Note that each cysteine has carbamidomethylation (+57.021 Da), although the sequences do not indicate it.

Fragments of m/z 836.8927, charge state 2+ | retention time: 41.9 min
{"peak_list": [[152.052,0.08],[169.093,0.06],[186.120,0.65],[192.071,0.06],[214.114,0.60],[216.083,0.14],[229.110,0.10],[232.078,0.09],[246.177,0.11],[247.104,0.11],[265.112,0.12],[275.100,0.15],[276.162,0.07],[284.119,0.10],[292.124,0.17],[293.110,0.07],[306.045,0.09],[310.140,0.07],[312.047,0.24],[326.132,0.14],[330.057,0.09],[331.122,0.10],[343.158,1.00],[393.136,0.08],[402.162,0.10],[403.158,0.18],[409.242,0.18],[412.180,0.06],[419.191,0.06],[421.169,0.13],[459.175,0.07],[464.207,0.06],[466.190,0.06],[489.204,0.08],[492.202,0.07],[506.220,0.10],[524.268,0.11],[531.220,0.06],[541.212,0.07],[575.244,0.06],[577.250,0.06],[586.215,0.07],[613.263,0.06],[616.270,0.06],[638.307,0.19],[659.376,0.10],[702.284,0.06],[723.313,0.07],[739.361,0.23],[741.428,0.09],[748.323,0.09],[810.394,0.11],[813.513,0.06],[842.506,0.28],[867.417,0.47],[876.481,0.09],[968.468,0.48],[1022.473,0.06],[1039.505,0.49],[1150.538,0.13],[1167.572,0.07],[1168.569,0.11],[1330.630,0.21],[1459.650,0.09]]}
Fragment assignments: {"b3": 343.16, "a2": 186.12, "b2": 214.11, "y10": 1039.51, "y9": 968.47, "y8": 867.42, "y6": 739.36, "y12": 1330.63, "y5": 638.31, "int EYQ-H2O": 403.16, "y3": 409.24, "int EY-H2O": 275.10, "b3-NH3": 326.13, "y11-NH3": 1150.54, "int EYQ": 421.17, "y7": 810.39, "y4": 524.27, "y2": 246.18, "b4": 506.22, "int ATND": 402.16, "int TND": 331.12, "y13": 1459.65, "int NDY": 393.14, "b4-NH3": 489.20, "int EYQA": 492.20, "int EY": 293.11, "y11": 1167.57, "b5-H2O": 616.27, "y10-NH3": 1022.47, "int YQAT": 464.21}
Ranked matches:
  NVEYQATGATNDYVK	near certain, 99%
Mods: none; Formula: C72H109N19O27; Matched intensity: 67%; Bond coverage: 12 of 14; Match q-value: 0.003; Protein match: Major capsid protein (gp32, A9J7B7); Protein positions: 216-230; Organism: Pseudomonas phage; Neutral mass: 1671.771 Da; Peptide ends: one end was not made by the enzyme

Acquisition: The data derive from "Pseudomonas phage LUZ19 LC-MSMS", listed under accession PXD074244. The material is from Pseudomonas phage LUZ19. The protease used was trypsin. Acquisition was done on impact II.